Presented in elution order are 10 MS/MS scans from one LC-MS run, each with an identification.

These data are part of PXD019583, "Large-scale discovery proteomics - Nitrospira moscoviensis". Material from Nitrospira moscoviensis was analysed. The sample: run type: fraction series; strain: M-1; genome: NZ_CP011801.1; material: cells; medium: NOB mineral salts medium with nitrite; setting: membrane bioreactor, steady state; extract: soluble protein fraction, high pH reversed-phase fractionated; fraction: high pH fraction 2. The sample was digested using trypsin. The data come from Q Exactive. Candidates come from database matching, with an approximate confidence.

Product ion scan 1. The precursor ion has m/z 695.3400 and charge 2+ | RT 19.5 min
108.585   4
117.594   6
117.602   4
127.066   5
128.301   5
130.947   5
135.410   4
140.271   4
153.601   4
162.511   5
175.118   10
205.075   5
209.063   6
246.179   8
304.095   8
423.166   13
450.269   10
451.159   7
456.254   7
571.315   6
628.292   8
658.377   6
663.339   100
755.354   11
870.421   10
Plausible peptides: {"VAERPSDEM(+15.99)LAR": "probable, 90%"}
Mods: oxidation on M9; Molecular formula: C56H96N18O21S; Theoretical neutral mass: 1388.6718 Da; Precursor mass error: -4.6 ppm; Bonds covered: 3 of 11; Protein match: Putative periplasmic serine endoprotease DegP-like (htrA, A0A0K2GGK4); Residues the ladder does not order: V1-R4, P5-D7, E8-A11
Fragment matches:
* 663.34 = parent-64(2+)
* 755.35 = b7
* 175.12 = y1
* 456.25 = b4
* 571.32 = y5-64

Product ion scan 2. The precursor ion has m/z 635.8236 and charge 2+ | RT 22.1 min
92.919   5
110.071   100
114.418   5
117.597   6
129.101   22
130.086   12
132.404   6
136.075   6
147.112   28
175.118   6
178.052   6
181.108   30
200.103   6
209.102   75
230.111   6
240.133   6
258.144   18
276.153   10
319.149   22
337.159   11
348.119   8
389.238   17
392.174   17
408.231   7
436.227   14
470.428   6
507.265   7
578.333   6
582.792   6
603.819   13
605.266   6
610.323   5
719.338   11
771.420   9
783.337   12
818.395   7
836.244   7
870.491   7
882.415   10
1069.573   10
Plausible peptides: {"HAQVAEM(+15.99)VLEK": "confident, 99%"}
Mods: oxidation on M7; Molecular formula: C54H91N15O18S; Theoretical neutral mass: 1269.6387 Da; Precursor mass error: -4.8 ppm; Bonds covered: 8 of 10; Protein match: Transcription termination factor Rho (rho, A0A0K2G8R5); Residues the ladder does not order: H1-A2, E6-M7
Fragment matches:
* 110.07 = imm. H
* 209.10 = b2
* 181.11 = a2
* 147.11 = y1
* 129.10 = y1-18
* 319.15 = b3-18
* 258.14 = y2-18
* 392.17 = b7(2+)
* 389.24 = y3
* 436.23 = b4
* 603.82 = parent-64(2+)
* 783.34 = b7
* 130.09 = y1-17
* 337.16 = b3
* 719.34 = b7-64
* 882.42 = b8
* 276.15 = y2
* 771.42 = y7-64
* 348.12 = internal AEM(+15.99)
* 870.49 = y8-64
* 818.40 = y7-17
* 408.23 = a4
* 507.27 = b5
* 200.10 = internal AQ

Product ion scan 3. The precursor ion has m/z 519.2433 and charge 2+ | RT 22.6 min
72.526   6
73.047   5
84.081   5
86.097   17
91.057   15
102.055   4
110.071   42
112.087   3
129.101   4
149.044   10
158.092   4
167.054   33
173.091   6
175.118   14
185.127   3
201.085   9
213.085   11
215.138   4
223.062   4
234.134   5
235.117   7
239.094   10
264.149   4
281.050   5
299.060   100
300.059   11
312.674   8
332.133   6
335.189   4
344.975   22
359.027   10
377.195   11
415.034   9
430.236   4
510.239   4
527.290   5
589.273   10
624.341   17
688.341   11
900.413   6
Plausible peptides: {"HPDVPDAMR": "confident, 99%"}
Mods: none; Molecular formula: C43H68N14O14S; Theoretical neutral mass: 1036.4760 Da; Precursor mass error: -3.8 ppm; Bonds covered: 6 of 8; Protein match: Glycogen operon protein GlgX-like protein (glgX, A0A0K2GH55); Residues the ladder does not order: P5-D6, A7-M8
Fragment matches:
* 110.07 = imm. H
* 175.12 = y1
* 377.20 = y3
* 688.34 = y6
* 589.27 = y5
* 235.12 = b2
* 900.41 = y8
* 332.13 = b3-18
* 510.24 = parent-18(2+)
* 158.09 = y1-17
* 112.09 = imm. R-17

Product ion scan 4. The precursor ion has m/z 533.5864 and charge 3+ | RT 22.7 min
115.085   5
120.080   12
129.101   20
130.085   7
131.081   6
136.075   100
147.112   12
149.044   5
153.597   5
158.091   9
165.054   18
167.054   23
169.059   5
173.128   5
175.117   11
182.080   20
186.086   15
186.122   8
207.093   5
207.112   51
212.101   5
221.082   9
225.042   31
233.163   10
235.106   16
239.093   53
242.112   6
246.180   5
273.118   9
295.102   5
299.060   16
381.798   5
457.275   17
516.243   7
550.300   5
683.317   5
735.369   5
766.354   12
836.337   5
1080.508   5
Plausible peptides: {"AYANVDNQHEPNVK": "probable, 90%"}
Mods: none; Molecular formula: C68H103N21O24; Theoretical neutral mass: 1597.7485 Da; Precursor mass error: -6.9 ppm; Bonds covered: 5 of 13; Protein match: RNA polymerase sigma factor (NITMOv2_3035, A0A0K2GER1); Residues the ladder does not order: A1-Y2, A3-V5, D6-E10, P11-N12
Fragment matches:
* 136.08 = imm. Y
* 207.11 = a2
* 129.10 = y1-18
* 457.28 = y4
* 235.11 = b2
* 147.11 = y1
* 130.09 = y1-17
* 1080.51 = y9
* 246.18 = y2

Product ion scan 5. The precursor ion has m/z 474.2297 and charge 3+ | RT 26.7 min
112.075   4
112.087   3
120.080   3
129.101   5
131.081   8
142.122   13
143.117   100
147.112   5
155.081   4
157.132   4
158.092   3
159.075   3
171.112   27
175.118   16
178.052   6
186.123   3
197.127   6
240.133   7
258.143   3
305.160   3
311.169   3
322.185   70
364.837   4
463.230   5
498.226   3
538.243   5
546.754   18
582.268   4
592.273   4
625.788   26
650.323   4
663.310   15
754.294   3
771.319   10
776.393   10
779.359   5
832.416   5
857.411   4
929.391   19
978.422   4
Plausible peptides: {"AVSAPGESERDFR": "confident, 99%"}
Mods: none; Molecular formula: C59H93N19O22; Theoretical neutral mass: 1419.6743 Da; Precursor mass error: -4.9 ppm; Bonds covered: 6 of 12; Protein match: ATP-binding protein (NITMOv2_0506, A0A0K2G8N2); Residues the ladder does not order: A1-V2, G6-D11
Fragment matches:
* 143.12 = a2
* 322.19 = y2
* 171.11 = b2
* 625.79 = y11(2+)
* 546.75 = y9(2+)
* 175.12 = y1
* 131.08 = internal SA-28
* 240.13 = b3-18
* 538.24 = y9-17(2+)
* 155.08 = internal PG
* 582.27 = y10(2+)
* 978.42 = y8-17
* 258.14 = b3
* 305.16 = y2-17
* 311.17 = b4-18
* 159.08 = internal SA
* 112.09 = imm. R-17
* 120.08 = imm. F
* 498.23 = y8(2+)
* 158.09 = y1-17

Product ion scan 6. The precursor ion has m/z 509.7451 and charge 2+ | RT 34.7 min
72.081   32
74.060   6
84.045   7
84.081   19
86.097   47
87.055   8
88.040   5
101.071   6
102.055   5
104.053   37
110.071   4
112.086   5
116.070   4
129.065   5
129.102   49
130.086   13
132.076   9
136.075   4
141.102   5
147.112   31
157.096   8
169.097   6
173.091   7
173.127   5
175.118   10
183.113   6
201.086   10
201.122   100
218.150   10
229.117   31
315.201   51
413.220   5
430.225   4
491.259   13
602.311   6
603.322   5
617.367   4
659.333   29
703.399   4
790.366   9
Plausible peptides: {"DLMGATDPAK": "confident, 99%"}
Mods: none; Molecular formula: C42H71N11O16S; Theoretical neutral mass: 1017.4801 Da; Precursor mass error: -4.4 ppm; Bonds covered: 7 of 9; Protein match: Nucleoside diphosphate kinase (ndk, A0A0K2GCA5); Residues the ladder does not order: D1-L2, A5-T6
Fragment matches:
* 201.12 = a2
* 315.20 = y3
* 129.10 = y1-18
* 86.10 = imm. L/I
* 104.05 = imm. M
* 229.12 = b2
* 147.11 = y1
* 659.33 = y7
* 84.08 = imm. K-17
* 130.09 = y1-17
* 218.15 = y2
* 790.37 = y8
* 173.09 = internal AT
* 169.10 = internal PA
* 74.06 = imm. T
* 101.07 = internal GA-28
* 602.31 = y6
* 129.07 = internal GA
* 88.04 = a1
* 141.10 = internal PA-28
* 430.23 = y4

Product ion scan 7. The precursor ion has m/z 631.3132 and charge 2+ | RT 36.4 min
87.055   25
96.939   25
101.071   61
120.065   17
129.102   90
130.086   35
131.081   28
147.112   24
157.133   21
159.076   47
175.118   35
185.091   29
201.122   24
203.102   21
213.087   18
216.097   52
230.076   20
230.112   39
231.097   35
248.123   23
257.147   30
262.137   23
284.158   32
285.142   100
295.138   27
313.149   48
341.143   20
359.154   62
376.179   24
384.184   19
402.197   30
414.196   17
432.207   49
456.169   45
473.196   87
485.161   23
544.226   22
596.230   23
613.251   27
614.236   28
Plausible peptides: {"TTQAVLSEPSQT": "probable, 90%"}
Mods: none; Molecular formula: C52H88N14O22; Theoretical neutral mass: 1260.6198 Da; Precursor mass error: -6.3 ppm; Bonds covered: 5 of 11; Protein match: Ribonuclease (rnhC, A0A0K2G8L7); Residues the ladder does not order: Q3-A4, V5-E8, P9-S10
Fragment matches:
* 101.07 = imm. Q
* 432.21 = y4
* 313.15 = b3-18
* 230.11 = y2-18
* 231.10 = y2-17
* 402.20 = b4
* 185.09 = b2-18
* 248.12 = y2
* 544.23 = y5-17
* 203.10 = b2
* 384.18 = b4-18
* 414.20 = y4-18
* 120.07 = y1

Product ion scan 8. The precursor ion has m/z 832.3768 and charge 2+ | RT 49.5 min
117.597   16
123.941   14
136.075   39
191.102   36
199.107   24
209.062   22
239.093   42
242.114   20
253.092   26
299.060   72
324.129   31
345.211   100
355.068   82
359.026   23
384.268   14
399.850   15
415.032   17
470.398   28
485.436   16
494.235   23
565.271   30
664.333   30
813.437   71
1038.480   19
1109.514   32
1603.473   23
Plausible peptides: {"DHALGAVTDSAAYGGSTA": "probable, 90%"}
Mods: none; Molecular formula: C69H106N20O28; Theoretical neutral mass: 1662.7485 Da; Precursor mass error: -5.7 ppm; Bonds covered: 8 of 17; Protein match: PilZ domain-containing protein (NITMOv2_3916, A0A0K2GI58); Residues the ladder does not order: D1-H2, L4-G5, T8-A11, Y13-S16, T17-A18
Fragment matches:
* 136.08 = imm. Y
* 191.10 = y2
* 1109.51 = b12
* 324.13 = b3
* 565.27 = b6
* 664.33 = b7
* 253.09 = b2
* 494.24 = b5
* 1038.48 = b11

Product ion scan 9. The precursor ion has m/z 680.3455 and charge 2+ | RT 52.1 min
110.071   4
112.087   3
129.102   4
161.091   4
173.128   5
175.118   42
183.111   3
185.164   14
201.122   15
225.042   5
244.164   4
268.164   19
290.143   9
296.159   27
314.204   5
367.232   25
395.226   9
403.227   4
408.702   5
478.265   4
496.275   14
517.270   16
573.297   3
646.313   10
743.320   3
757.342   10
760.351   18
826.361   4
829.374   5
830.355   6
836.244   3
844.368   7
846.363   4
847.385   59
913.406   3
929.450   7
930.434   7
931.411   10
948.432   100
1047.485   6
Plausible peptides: {"QALVTSNENLDR": "confident, 99%"}
Mods: none; Molecular formula: C55H94N18O22; Theoretical neutral mass: 1358.6790 Da; Precursor mass error: -1.9 ppm; Bonds covered: 8 of 11; Protein match: OmpA-like domain-containing protein (NITMOv2_2507, A0A0K2GD97); Residues the ladder does not order: Q1-V4
Fragment matches:
* 948.43 = y8
* 847.39 = y7
* 175.12 = y1
* 296.16 = b3-17
* 760.35 = y6
* 517.27 = y4
* 201.12 = internal VT
* 496.28 = b5-17
* 931.41 = y8-17
* 646.31 = y5
* 395.23 = b4-17
* 290.14 = y2
* 830.36 = y7-17
* 829.37 = y7-18
* 173.13 = internal VT-28
* 314.20 = internal LVT
* 403.23 = y3
* 112.09 = imm. R-17
* 743.32 = y6-17
* 183.11 = internal VT-18

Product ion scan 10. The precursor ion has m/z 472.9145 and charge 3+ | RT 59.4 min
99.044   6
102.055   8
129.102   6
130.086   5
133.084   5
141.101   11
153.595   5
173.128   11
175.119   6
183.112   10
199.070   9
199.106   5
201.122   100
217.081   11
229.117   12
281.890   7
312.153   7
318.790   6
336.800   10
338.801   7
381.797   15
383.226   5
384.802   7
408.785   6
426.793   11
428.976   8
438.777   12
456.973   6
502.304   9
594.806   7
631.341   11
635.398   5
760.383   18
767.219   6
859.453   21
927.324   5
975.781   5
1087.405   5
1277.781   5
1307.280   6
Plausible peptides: {"DIESIVEEAQRK": "probable, 90%"}
Mods: none; Molecular formula: C59H101N17O23; Theoretical neutral mass: 1415.7256 Da; Precursor mass error: -2.8 ppm; Bonds covered: 5 of 11; Protein match: Cation efflux system protein CzcA (czcA, A0A0K2GDU9); Residues the ladder does not order: D1-I2, E3-I5, A9-K12
Fragment matches:
* 201.12 = a2
* 859.45 = y7
* 760.38 = y6
* 229.12 = b2
* 631.34 = y5
* 217.08 = internal ES
* 199.07 = internal ES-18
* 502.30 = y4
* 102.06 = imm. E
* 594.81 = y10(2+)
* 129.10 = y1-18
* 130.09 = y1-17